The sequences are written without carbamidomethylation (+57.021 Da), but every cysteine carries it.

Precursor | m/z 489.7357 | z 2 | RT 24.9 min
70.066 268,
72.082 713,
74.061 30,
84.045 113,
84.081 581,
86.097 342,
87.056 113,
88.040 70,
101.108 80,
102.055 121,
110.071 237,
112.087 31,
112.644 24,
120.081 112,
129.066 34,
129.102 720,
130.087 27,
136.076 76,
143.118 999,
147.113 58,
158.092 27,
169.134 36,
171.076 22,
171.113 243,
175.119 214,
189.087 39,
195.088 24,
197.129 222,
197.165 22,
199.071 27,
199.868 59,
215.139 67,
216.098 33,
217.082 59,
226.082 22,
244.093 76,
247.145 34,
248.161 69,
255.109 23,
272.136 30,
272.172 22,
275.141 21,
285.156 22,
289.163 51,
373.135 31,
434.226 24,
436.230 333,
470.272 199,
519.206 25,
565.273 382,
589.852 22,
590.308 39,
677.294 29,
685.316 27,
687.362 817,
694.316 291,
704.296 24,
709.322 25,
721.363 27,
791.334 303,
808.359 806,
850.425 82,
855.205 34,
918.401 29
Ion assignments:
175.119	y(1)
289.163	y(2)
436.230	y(3)
565.273	y(4)
694.316	y(5)
808.359	y(6)
171.113	b(2)
285.156	b(3)
158.092	y(1)-NH3
272.136	y(2)-NH3
677.294	y(5)-NH3
791.334	y(6)-NH3
143.118	a(2)
216.098	int. NE-CO
226.082	int. NE-H2O
244.093	int. NE
373.135	int. NEE
72.082	immonium V
84.045	immonium E-H2O
87.056	immonium N
102.055	immonium E
112.087	immonium R-NH3
120.081	immonium F
Leading candidate: AVNEEFNR 99%
Modified residues: none
Elemental formula: C41H63N13O15
Error: +0.2 ppm
Matched intensity: 52%
Cleavages seen: 6 of 7
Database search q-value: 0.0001
Neutral mass: 977.457 Da
Stretches of unproven order: A1-V2

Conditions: The origin of the sample is Schistosoma mansoni. Recorded for this sample: material: esophageal fragment; time: adult, 45 days after mouse infection. Protein cleavage by trypsin.